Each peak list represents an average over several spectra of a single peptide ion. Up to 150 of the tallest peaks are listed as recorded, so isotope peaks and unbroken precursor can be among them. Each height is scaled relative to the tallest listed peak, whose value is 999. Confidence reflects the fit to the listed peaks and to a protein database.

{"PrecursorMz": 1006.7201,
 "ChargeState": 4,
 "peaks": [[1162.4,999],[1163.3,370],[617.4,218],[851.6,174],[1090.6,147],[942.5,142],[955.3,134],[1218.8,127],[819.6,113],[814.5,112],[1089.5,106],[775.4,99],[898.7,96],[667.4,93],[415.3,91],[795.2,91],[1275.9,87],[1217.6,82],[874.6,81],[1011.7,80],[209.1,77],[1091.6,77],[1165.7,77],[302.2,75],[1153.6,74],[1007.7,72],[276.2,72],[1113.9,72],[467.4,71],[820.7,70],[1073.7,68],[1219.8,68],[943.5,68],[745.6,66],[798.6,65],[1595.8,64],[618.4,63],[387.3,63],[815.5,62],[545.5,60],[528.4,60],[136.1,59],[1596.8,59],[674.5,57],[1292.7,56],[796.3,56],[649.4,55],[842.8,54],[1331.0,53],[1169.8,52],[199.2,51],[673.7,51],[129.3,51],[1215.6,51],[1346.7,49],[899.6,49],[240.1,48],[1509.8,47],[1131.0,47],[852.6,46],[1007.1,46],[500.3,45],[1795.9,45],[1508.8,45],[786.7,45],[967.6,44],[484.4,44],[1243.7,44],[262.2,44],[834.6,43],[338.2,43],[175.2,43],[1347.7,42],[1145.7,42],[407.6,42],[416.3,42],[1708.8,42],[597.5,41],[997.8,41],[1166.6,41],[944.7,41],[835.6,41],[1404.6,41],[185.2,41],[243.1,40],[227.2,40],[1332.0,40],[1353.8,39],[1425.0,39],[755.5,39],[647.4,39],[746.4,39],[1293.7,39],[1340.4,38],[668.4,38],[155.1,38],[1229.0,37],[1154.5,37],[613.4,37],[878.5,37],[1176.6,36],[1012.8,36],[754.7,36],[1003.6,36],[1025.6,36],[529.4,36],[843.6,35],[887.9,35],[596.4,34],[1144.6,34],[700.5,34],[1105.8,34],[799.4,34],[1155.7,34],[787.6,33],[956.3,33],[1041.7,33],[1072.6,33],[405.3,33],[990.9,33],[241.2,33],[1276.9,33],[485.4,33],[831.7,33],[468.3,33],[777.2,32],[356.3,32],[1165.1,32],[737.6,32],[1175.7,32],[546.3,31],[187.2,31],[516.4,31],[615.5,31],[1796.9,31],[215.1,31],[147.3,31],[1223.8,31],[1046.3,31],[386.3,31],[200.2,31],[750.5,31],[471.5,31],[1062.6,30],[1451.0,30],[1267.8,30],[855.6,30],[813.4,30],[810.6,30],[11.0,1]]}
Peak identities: y21^2 = 1162.4, y5 = 617.4, b14^2 = 851.6, y9 = 1090.6, b8 = 942.5, y17^2 = 955.3, y22^2 = 1218.8, b7 = 814.5, b9 = 1089.5, y21^3 = 775.4, y16^2 = 898.7, b6 = 667.4, b13^2 = 795.2, y23^2 = 1275.9, b10 = 1217.6, y7 = 874.6, y18^2 = 1011.7, b2 = 209.1, y9+i = 1091.6, b4 = 467.4, b8+i = 943.5, y6 = 745.6, y14 = 1595.8, y5+i = 618.4, b7+i = 815.5, y14+i = 1596.8, y11 = 1292.7, b6-H2O = 649.4, b11 = 1346.7, y13+i = 1509.8, y16 = 1795.9, y13 = 1508.8, y2 = 262.2, b3 = 338.2, y1 = 175.2, b11+i = 1347.7, y15 = 1708.8, y6+i = 746.4, y11+i = 1293.7, b6+i = 668.4, y8 = 1003.6, y10-NH3 = 1144.6, y16+i = 1796.9
Plausible peptides:
* HAEESLM(+15.99)QFQEQNLPGFLLSLSSEMASEEKPEESR - secure
PTMs: oxidation on M7; Calculated mass: 4022.8514 Da; Share of listed intensity explained: 46%; Residues whose order the peaks leave open: H1-A2, S5-L6, P15-F17, S23-E24, M25-A26, P31-E33

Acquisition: The biological material was derived from Zea mays. Fragmentation was carried out by HCD. Fragment m/z values are accurate only to about 0.5.